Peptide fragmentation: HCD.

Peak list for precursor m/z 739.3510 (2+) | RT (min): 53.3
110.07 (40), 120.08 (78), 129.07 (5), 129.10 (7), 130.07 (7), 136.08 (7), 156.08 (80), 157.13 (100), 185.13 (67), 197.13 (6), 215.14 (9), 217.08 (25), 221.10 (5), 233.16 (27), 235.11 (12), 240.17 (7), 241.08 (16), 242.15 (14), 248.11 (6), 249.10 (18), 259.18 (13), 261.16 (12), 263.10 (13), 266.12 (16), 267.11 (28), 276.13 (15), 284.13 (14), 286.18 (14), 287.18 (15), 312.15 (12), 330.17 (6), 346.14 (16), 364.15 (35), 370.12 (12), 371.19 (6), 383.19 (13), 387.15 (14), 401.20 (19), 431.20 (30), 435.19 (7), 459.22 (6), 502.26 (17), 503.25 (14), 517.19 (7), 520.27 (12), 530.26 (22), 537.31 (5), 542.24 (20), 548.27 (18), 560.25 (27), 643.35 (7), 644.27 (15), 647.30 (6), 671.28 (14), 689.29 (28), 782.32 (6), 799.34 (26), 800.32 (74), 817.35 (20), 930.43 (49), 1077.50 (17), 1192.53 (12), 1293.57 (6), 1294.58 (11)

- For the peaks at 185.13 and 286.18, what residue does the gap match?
  The match is threonine (T): gap 101.05, residue mass 101.05.

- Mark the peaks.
  y1 +H = 156.08, y2 +Q = 284.13, y3 +F = 431.20, y4 +E = 560.25, y5 +E = 689.29, y6 +Q = 817.35, y7 +I = 930.43, y8 +F = 1077.50, y9 +D = 1192.53, y10 +T = 1293.57, b2 +AL = 185.13, b3 +T = 286.18, b4 +D = 401.20, b5 +F = 548.27, y2-H2O = 266.12, y2-NH3 = 267.11, y4-H2O = 542.24, y5-H2O = 671.28, y6-H2O = 799.34, y6-NH3 = 800.32, b4-H2O = 383.19, b5-H2O = 530.26, b6-H2O = 643.35, a2 = 157.13, a5 = 520.27, int(LT-H2O) = 197.13, int(LT) = 215.14, int(TD) = 217.08, int(FI-CO) = 233.16, int(DF-CO) = 235.11, int(IQ) = 242.15, int(FI) = 261.16, int(DF) = 263.10, int(FQ) = 276.13, int(LTD-H2O) = 312.15, int(LTD) = 330.17, int(TDF-H2O) = 346.14, int(TDF) = 364.15, int(IQE) = 371.19, int(QEE) = 387.15, H immonium = 110.07, F immonium = 120.08

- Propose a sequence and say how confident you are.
    ALTDFIQEEFQH | 99%

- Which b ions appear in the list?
  b2, b3, b4 and b5.

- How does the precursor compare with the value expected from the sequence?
  The calculated value is m/z 739.3515, and the resulting error is -0.7 ppm.

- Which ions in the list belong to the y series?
  y1, y2, y3, y4, y5, y6, y7, y8, y9 and y10.

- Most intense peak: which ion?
  m/z 157.13 is due to a2, that is, the first 2 residues (AL), charge 1+, minus CO.